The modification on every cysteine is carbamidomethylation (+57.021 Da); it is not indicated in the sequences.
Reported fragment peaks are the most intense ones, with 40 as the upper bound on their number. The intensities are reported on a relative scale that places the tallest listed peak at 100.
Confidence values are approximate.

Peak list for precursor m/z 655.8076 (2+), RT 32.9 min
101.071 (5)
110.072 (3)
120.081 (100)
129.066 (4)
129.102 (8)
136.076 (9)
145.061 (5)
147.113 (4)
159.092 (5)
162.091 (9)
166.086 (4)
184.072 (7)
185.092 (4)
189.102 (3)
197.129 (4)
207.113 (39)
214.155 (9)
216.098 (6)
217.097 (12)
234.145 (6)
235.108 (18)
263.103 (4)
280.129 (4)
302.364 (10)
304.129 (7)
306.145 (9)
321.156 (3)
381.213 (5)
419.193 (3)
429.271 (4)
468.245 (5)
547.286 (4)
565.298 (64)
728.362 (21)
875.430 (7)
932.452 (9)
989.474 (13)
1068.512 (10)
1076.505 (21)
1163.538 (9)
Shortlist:
1. FSSGGFYPSFSK, very high
Molecular formula: C63H83N13O18 | Mass error: +2.1 ppm | Matched intensity: 78% | Measured neutral mass: 1309.601 Da | Order not shown by the fragments: none
Fragment annotation: 120.081 (imm. F), 129.102 (y1-H2O+), 136.076 (imm. Y), 145.061 (internal SG), 147.113 (y1+), 185.092 (internal PS), 207.113 (a2+), 217.097 (b2-H2O+), 234.145 (y2+), 235.108 (b2+), 304.129 (b3-H2O+), 381.213 (y3+), 419.193 (internal PSFS), 468.245 (y4+), 547.286 (y5-H2O+), 565.298 (y5+), 728.362 (y6+), 875.430 (y7+), 932.452 (y8+), 989.474 (y9+), 1076.505 (y10+), 1163.538 (y11+)

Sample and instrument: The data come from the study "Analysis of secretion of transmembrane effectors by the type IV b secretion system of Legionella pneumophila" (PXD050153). Organism of origin: Legionella pneumophila. Digestion enzyme: trypsin. Instrument = Q Exactive; fragmentation = HCD.